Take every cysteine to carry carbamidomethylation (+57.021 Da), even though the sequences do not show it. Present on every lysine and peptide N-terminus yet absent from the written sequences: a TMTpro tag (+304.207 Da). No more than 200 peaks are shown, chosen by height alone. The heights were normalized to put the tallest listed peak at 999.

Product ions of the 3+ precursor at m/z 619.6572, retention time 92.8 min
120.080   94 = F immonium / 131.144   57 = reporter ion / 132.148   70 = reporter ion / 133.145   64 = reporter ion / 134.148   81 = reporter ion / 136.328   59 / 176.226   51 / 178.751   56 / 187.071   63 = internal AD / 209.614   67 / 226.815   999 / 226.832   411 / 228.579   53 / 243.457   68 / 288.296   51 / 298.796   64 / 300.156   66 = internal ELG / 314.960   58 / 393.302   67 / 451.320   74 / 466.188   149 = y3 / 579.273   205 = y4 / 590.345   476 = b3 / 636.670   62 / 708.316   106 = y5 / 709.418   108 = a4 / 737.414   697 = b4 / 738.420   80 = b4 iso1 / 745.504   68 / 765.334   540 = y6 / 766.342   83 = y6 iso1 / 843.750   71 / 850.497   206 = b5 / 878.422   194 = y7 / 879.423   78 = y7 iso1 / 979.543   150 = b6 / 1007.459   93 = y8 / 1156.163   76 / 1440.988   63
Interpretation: VADFLELGELMCR
P(correct): 50%
Other possibilities: VADFIELGELMCR, 50%
Leucine and isoleucine cannot be told apart here.
Observed mass: 1855.950 Da

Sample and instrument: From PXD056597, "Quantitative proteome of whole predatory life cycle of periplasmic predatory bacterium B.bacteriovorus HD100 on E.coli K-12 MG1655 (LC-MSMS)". Origin (species): Bdellovibrio bacteriovorus HD100. Sample details: strain: HD100 and K-12 MG1655; material: cell pellet; genotype: wild type; medium: Ca/HEPES buffer. The sample was digested using trypsin. These spectra were measured on Orbitrap Fusion Lumos.